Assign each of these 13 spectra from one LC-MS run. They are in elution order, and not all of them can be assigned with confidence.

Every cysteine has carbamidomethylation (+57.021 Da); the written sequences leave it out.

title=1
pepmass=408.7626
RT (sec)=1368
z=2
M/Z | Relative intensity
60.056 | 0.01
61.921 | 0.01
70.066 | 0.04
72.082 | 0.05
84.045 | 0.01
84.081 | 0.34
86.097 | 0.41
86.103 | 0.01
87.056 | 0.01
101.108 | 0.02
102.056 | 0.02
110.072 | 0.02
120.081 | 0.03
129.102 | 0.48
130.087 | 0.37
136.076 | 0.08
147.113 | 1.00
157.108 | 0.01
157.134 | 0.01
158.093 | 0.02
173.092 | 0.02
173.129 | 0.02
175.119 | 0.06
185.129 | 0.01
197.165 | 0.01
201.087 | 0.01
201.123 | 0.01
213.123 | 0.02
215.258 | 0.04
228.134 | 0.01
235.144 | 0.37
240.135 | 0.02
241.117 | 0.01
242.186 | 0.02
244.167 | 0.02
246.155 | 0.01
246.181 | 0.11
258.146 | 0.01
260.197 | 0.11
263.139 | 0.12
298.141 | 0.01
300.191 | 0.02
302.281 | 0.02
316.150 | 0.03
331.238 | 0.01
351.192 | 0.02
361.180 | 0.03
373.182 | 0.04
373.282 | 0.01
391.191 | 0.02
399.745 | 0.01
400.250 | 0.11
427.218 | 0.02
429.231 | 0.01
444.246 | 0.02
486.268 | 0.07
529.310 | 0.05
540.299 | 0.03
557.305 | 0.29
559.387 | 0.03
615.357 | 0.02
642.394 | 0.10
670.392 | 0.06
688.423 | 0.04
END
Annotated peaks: 72.08 immonium V, 84.05 immonium E-H2O, 84.08 immonium K-NH3, 86.10 immonium L/I, 101.11 a1, 102.06 immonium E, 129.10 y1-H2O, 130.09 y1-NH3, 147.11 y1, 240.14 b2-H2O, 241.12 b2-NH3, 242.19 y2-H2O, 258.15 b2, 260.20 y2, 298.14 internal ESV-H2O, 300.19 internal SVI, 316.15 internal ESV, 373.28 y3, 400.25 parent-NH3^2+, 427.22 b4-NH3, 444.25 b4, 540.30 b5-NH3, 559.39 y5, 688.42 y6
Likeliest peptide: KESVILK 0.75

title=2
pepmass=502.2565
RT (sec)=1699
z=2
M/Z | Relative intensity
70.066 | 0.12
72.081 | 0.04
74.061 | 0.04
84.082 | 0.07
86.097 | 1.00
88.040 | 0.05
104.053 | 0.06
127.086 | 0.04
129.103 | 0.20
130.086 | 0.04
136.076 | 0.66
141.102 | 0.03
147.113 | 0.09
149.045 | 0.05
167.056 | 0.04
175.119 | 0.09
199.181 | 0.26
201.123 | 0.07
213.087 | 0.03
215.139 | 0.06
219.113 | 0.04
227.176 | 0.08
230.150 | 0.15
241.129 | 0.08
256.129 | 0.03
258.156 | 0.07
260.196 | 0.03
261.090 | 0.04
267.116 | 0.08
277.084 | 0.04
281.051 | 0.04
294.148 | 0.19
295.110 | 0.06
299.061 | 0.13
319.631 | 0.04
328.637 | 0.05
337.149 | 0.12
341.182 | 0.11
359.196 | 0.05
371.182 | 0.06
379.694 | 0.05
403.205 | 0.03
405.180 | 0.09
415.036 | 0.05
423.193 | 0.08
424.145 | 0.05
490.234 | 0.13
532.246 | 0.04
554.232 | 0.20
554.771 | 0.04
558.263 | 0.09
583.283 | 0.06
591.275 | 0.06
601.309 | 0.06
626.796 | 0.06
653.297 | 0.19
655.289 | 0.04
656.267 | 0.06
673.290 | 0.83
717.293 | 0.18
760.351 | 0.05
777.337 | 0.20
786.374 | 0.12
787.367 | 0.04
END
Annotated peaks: -
Likeliest peptide: unassigned
A peptide near this m/z would explain some peaks: TREGNDLYMEM[Oxidation]K, charge 3, m/z 501.56; its peaks: 147.11 y1, 258.16 b2, 294.15 y2, 423.19 y3, 554.23 y4, 558.26 b5, 673.29 b6, 717.29 y5, 786.37 b7

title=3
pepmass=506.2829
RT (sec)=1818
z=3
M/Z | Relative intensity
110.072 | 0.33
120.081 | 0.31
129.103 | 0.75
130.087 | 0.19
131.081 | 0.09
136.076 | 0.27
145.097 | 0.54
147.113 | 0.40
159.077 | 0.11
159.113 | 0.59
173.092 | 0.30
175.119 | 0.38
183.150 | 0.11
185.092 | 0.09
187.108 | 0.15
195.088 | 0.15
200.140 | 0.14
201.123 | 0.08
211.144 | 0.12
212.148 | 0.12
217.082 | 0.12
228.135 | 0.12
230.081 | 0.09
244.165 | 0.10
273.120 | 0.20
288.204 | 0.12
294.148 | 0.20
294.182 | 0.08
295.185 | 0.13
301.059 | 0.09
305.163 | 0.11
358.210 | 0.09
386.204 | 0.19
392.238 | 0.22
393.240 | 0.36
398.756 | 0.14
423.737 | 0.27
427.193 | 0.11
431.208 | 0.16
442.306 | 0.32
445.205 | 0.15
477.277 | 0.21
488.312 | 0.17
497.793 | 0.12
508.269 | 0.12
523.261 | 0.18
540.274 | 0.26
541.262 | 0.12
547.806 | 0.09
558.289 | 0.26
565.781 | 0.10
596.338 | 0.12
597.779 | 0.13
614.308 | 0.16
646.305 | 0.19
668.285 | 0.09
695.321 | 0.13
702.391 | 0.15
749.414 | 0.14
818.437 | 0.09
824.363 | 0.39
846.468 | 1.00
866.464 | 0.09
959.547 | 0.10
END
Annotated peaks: -
Likeliest peptide: no confident match

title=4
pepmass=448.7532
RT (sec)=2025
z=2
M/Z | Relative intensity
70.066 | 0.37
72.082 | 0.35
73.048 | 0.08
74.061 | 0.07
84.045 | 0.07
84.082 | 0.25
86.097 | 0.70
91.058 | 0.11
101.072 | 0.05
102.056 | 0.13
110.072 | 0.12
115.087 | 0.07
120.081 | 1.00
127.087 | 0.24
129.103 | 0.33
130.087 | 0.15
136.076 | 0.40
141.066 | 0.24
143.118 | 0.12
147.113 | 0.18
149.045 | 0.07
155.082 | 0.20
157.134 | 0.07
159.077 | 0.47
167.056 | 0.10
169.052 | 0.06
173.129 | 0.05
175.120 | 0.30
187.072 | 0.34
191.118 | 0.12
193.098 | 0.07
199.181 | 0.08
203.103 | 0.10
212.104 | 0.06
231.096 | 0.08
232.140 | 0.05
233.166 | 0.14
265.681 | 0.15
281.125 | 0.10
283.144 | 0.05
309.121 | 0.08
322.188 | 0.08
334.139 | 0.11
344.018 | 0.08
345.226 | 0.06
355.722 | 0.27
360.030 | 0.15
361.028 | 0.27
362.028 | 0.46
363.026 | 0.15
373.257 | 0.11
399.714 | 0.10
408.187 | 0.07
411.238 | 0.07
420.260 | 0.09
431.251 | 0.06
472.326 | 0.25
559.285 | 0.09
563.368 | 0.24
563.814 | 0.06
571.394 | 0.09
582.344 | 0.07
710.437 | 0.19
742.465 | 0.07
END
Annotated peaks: -
Likeliest peptide: unknown

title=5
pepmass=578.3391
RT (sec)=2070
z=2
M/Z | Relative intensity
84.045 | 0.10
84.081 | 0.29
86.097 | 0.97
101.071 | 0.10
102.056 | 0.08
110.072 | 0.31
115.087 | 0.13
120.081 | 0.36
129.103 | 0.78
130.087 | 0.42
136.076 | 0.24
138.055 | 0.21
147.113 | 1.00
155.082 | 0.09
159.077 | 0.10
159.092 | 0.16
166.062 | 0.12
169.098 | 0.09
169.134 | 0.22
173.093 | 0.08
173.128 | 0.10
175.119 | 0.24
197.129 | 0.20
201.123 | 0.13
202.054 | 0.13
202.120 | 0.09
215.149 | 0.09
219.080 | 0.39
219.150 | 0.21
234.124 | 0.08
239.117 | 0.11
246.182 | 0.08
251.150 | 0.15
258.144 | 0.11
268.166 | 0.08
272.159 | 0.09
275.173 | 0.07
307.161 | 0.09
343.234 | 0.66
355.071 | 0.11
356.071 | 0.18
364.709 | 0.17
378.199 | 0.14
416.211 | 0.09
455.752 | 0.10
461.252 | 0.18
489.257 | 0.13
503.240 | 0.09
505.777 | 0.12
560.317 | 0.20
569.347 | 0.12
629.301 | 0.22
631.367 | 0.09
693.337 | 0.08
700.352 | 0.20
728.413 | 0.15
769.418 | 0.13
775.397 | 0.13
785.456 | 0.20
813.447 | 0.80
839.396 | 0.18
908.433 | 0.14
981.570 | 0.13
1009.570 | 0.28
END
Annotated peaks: 84.05 immonium E-H2O, 84.08 immonium K-NH3, 86.10 immonium L/I, 102.06 a1, 129.10 y1-H2O, 130.09 y1-NH3, 147.11 y1, 173.09 a2, 246.18 y2, 343.23 y3, 455.75 b8^2+, 785.46 a7, 813.45 b7, 981.57 a9, 1009.57 b9
Likeliest peptide: EAIRETIPVK 0.60

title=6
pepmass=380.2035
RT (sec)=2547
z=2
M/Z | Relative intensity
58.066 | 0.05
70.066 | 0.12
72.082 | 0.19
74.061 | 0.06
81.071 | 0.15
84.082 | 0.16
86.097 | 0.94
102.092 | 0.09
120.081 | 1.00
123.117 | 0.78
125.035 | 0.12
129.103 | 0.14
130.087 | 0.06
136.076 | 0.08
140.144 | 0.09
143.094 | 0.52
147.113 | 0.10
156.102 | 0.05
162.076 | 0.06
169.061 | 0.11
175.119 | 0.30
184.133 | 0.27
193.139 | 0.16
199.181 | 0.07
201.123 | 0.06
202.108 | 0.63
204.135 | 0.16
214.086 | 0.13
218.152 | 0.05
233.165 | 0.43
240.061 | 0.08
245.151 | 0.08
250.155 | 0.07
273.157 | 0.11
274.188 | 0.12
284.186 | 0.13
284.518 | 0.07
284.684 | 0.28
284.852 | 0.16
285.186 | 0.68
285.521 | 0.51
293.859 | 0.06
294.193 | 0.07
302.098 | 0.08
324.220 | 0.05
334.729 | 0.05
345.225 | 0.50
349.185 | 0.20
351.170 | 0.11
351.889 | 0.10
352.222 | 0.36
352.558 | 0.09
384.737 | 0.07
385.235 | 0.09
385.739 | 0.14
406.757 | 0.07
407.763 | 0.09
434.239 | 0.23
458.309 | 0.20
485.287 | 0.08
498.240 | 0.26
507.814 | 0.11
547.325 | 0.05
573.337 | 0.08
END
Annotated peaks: 86.10 immonium L/I, 169.06 b2-H2O, 175.12 y1, 302.10 b3, 345.23 y3, 458.31 y4, 573.34 y5
Likeliest peptide: DADLGLR 0.30; EGDLVAR 0.10

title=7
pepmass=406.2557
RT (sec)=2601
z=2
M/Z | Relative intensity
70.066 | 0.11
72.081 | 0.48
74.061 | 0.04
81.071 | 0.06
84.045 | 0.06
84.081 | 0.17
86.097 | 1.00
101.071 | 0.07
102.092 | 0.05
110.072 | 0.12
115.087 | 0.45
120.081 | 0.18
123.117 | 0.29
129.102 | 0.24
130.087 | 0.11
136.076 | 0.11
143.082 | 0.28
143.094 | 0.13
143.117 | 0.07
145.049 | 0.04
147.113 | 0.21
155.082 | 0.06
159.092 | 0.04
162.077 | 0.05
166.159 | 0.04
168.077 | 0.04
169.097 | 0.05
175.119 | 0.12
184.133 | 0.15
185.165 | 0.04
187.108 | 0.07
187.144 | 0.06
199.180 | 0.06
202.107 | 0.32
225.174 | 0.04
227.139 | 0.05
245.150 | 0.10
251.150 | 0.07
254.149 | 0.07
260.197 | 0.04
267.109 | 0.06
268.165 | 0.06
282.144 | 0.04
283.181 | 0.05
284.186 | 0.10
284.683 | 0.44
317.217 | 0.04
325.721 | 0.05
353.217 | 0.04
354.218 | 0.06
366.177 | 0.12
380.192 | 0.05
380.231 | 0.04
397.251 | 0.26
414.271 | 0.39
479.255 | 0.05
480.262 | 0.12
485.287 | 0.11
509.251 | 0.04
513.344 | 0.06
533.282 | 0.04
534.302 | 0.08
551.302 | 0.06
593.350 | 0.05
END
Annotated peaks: 70.07 immonium P, 84.08 immonium K-NH3, 86.10 immonium L/I, 115.09 a2, 129.10 y1-H2O, 130.09 y1-NH3, 143.08 b2, 147.11 y1, 260.20 y2, 268.17 internal LPG, 317.22 y3, 353.22 internal AALP, 380.23 b5-H2O, 397.25 parent-H2O^2+, 414.27 y4, 534.30 b7-H2O
Likeliest peptide: AAAALPGLK 0.70

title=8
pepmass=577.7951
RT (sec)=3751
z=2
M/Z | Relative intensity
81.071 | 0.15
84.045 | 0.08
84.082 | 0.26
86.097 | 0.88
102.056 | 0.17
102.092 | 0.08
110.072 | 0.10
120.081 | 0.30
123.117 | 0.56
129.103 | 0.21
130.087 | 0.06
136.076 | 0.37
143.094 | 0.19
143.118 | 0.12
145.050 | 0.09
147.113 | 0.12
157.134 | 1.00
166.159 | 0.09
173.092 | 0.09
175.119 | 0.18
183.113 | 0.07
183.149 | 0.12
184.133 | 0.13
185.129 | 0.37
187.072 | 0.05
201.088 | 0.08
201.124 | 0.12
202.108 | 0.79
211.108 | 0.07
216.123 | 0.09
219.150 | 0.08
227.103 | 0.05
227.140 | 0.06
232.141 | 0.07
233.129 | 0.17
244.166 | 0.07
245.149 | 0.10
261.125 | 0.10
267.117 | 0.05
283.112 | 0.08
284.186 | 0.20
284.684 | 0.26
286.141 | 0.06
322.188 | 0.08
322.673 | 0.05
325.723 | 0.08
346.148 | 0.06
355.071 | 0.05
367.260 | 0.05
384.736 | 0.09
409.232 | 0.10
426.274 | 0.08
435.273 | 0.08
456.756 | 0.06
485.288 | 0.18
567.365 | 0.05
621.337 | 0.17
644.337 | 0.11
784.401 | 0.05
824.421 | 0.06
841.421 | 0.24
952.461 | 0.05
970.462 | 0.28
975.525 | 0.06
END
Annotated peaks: 84.05 immonium E-H2O, 86.10 immonium L/I, 102.06 immonium E, 120.08 immonium F, 136.08 immonium Y, 157.13 a2, 175.12 y1, 185.13 b2, 322.19 y2, 841.42 y7, 952.46 y8-H2O, 970.46 y8
Likeliest peptide: LAEYIGEGFR 0.45

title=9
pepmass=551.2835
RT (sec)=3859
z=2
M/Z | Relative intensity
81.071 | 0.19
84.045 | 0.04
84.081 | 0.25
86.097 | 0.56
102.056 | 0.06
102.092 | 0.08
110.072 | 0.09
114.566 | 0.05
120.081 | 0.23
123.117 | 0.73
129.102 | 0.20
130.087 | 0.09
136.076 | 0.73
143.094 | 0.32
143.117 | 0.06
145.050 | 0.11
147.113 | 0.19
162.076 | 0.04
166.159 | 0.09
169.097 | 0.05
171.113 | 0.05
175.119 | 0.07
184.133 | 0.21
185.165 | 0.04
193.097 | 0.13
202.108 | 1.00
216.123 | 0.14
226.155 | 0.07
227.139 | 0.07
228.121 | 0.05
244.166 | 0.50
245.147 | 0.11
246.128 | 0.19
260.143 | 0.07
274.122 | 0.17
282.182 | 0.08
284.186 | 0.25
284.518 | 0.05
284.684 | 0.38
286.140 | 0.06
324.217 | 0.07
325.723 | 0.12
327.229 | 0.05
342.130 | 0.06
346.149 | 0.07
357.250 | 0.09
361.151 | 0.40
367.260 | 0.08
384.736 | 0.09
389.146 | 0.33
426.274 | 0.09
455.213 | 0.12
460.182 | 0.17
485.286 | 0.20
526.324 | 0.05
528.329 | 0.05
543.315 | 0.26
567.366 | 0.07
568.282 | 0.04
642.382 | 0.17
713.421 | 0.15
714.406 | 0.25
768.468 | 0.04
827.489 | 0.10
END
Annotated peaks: 84.08 immonium K-NH3, 86.10 immonium L/I, 129.10 y1-H2O, 130.09 y1-NH3, 147.11 y1, 361.15 a3, 389.15 b3, 460.18 b4, 642.38 y6, 713.42 y7
Likeliest peptide: SDWAPAVDIK 0.45

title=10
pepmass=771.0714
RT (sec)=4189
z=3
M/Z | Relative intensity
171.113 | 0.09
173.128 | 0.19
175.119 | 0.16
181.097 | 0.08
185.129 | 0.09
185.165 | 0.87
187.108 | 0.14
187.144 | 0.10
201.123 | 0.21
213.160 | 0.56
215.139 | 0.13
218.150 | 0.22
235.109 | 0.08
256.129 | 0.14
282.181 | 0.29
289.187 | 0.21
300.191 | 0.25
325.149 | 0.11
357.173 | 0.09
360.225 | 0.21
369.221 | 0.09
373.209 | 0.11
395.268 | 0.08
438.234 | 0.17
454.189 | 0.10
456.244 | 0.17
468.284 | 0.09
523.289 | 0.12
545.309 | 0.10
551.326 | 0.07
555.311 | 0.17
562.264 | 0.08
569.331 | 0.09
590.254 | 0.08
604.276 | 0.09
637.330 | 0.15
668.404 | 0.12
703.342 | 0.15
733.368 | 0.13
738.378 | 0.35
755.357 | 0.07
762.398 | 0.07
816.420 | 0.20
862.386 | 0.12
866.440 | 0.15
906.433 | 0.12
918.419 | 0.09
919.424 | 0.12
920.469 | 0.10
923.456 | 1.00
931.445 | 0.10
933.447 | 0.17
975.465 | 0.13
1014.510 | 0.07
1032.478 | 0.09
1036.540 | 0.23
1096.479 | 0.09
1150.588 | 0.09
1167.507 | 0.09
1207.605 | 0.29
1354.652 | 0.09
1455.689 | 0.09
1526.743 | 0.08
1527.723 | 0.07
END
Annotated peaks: 171.11 internal VA, 185.17 a2, 187.11 internal VS, 201.12 y2-NH3, 213.16 b2, 218.15 y2, 235.11 internal YA, 282.18 b3-H2O, 289.19 y3, 300.19 b3, 360.23 y4, 373.21 internal SSVV, 395.27 b4-H2O, 523.29 y5, 569.33 b6-H2O, 637.33 y6, 668.40 b7-H2O, 738.38 y7, 755.36 y15-NH3^2+, 866.44 y8, 906.43 y9-NH3, 923.46 y9, 1036.54 y10, 1150.59 y11, 1207.61 y12, 1354.65 y13, 1455.69 y14
Likeliest peptide: IVSISSVVATM[Oxidation]GNLGQTNYAAAK 0.99
Modified residues: oxidation on M11; Calculated monoisotopic mass: 2310.1889 Da; Error: +1.5 ppm; Share of listed intensity explained: 60%; Bond coverage: 15 of 22

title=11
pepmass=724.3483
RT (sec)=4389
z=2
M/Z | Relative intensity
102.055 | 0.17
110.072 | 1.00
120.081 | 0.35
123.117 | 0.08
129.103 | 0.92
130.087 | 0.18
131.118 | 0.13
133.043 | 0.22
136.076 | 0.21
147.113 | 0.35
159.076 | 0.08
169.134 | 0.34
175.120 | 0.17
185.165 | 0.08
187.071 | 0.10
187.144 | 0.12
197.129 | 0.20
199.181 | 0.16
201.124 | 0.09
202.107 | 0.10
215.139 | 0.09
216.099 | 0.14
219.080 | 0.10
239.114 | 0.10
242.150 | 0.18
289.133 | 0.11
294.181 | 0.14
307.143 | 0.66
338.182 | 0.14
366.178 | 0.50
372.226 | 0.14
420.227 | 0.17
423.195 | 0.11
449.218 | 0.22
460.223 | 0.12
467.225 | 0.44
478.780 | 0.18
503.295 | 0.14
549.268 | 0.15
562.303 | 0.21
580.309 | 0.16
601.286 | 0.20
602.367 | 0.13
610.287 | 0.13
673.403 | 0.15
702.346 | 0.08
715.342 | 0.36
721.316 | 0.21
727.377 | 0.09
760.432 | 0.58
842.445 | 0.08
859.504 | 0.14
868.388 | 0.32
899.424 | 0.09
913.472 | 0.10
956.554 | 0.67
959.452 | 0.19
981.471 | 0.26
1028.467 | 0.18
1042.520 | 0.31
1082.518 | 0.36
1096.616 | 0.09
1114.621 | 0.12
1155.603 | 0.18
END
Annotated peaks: 102.06 immonium E, 110.07 immonium H, 136.08 immonium Y, 175.12 y1, 338.18 y2, 449.22 y3-H2O, 467.23 y3, 562.30 y4-H2O, 580.31 y4, 715.34 parent-H2O^2+, 868.39 b6, 981.47 b7
Likeliest peptide: QRMEHWLEYR 0.20; NESEEGSQKRQR 0.10
Likely also present: LQAM[Oxidation]IEAGEVGTPVSAVLQSR, charge 3, m/z 724.72; its peaks: 242.15 b2, 460.22 b4, 503.30 y4, 673.40 y6, 702.35 b6, 760.43 y7, 859.50 y8, 956.55 y9, 959.45 b9, 1114.62 y11

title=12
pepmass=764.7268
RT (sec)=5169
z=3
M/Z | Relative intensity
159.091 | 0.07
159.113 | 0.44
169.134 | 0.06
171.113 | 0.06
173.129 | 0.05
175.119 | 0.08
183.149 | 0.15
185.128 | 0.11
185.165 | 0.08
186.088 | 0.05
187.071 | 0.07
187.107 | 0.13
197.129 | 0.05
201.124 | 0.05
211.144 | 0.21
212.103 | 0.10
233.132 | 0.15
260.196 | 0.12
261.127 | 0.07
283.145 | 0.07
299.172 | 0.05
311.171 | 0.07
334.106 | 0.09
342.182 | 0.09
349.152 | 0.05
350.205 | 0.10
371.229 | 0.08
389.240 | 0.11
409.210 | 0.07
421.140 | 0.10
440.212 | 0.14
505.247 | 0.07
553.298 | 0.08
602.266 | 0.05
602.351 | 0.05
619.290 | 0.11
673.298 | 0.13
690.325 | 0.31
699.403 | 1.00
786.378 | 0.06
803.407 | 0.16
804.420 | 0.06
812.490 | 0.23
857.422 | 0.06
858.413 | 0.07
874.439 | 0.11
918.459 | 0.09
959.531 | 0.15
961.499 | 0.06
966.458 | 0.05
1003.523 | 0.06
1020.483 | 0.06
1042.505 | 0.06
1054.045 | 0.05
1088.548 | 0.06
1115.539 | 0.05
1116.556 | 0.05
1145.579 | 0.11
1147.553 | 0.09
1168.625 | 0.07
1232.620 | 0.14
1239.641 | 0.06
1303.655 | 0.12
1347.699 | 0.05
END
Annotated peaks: 171.11 b2, 260.20 y2, 299.17 internal NAL, 311.17 internal PNV, 334.11 internal GEM[Oxidation], 349.15 internal YNA, 350.21 y6^2+, 371.23 y3-H2O, 389.24 y3, 421.14 internal SGEM[Oxidation], 440.21 internal PNVE, 553.30 internal PNVEL, 602.35 y5, 699.40 y6, 812.49 y7, 858.41 b8-H2O, 874.44 y16-NH3^2+, 959.53 y8, 1145.58 y10, 1168.63 y11-CH4SO, 1232.62 y11, 1303.66 y12
Likeliest peptide: AVPLM[Oxidation]YNALASGEM[Oxidation]LPNVELK 0.99
Modified residues: oxidation on M5 and oxidation on M14; Calculated monoisotopic mass: 2291.1541 Da; Error: +1.9 ppm; Share of listed intensity explained: 44%; Bond coverage: 10 of 20

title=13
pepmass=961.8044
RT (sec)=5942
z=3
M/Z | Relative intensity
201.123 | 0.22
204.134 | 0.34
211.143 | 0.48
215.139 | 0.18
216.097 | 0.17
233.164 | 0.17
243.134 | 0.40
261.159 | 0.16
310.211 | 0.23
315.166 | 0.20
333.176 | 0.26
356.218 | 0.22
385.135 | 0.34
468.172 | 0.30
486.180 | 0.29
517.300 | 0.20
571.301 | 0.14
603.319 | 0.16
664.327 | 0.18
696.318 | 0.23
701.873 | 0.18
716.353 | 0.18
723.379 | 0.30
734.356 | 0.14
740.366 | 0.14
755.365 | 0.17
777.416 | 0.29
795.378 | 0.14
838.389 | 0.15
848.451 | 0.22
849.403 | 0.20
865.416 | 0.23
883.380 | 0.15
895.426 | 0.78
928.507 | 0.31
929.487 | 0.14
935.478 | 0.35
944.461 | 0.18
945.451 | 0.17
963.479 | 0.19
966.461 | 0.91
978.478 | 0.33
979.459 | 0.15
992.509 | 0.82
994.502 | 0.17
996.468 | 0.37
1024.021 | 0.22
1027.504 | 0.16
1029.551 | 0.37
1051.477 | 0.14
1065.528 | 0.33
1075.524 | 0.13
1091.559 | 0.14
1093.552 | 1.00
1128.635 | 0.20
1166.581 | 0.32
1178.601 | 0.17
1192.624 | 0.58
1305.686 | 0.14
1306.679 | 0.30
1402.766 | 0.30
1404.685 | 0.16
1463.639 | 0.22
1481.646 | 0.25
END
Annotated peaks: 201.12 a2, 204.13 y2, 216.10 internal GSA, 315.17 y3-H2O, 333.18 y3, 385.14 internal PGDD, 486.18 internal PGDDT, 517.30 y5, 664.33 y6, 777.42 y7, 848.45 y8, 928.51 y10-CH4SO, 935.48 y9, 992.51 y10, 1029.55 y11-CH4SO, 1093.55 y11
Likeliest peptide: DLLSQYDFPGDDTPIITGSALM[Oxidation]ALEGK 0.90
Modified residues: oxidation on M22; Calculated monoisotopic mass: 2882.3896 Da; Error: +0.6 ppm; Share of listed intensity explained: 32%; Bond coverage: 9 of 26

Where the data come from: For digestion, trypsin was used. MS2 spectra: HCD, acquired on Q Exactive HF-X.